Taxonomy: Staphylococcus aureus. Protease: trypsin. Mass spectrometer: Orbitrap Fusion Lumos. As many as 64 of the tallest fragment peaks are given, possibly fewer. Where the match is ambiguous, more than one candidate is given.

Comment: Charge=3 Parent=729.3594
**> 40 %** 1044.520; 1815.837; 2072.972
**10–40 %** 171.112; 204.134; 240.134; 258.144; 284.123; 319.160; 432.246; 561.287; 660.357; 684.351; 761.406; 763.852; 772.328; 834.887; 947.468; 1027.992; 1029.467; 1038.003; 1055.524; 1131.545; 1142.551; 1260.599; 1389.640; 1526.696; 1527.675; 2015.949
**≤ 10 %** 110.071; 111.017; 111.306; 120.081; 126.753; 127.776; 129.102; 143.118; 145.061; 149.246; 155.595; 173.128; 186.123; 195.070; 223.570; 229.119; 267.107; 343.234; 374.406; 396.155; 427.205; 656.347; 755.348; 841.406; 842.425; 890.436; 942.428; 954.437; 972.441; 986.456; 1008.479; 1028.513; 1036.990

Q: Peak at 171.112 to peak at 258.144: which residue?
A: Observed 87.032, residue mass 87.032, matched to serine (S).

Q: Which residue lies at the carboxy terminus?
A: Lysine, i.e. K.

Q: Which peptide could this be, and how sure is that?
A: IGSLFAAHEESPGETVELDGK (0.99)

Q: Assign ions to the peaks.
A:
204.134 → y(2)
319.160 → y(3)
432.246 → y(4)
561.287 → y(5)
660.357 → y(6)
761.406 → y(7)
890.436 → y(8)
947.468 → y(9)
1044.520 → y(10)
1131.545 → y(11)
1260.599 → y(12)
1389.640 → y(13)
834.887 → y(16)^2
1815.837 → y(17)
2015.949 → y(19)
1008.479 → y(19)^2
2072.972 → y(20)
1036.990 → y(20)^2
171.112 → b(2)
258.144 → b(3)
1055.524 → b(10)
1142.551 → b(11)
1526.696 → b(15)
763.852 → b(15)^2
129.102 → y(1)-H2O
186.123 → y(2)-H2O
755.348 → y(14)-NH3^2
1027.992 → y(20)-H2O^2
240.134 → b(3)-H2O
143.118 → a(2)
145.061 → int. GS
229.119 → int. VE
267.107 → int. HE
284.123 → int. PGE
427.205 → int. FAAH
110.071 → imm H
120.081 → imm F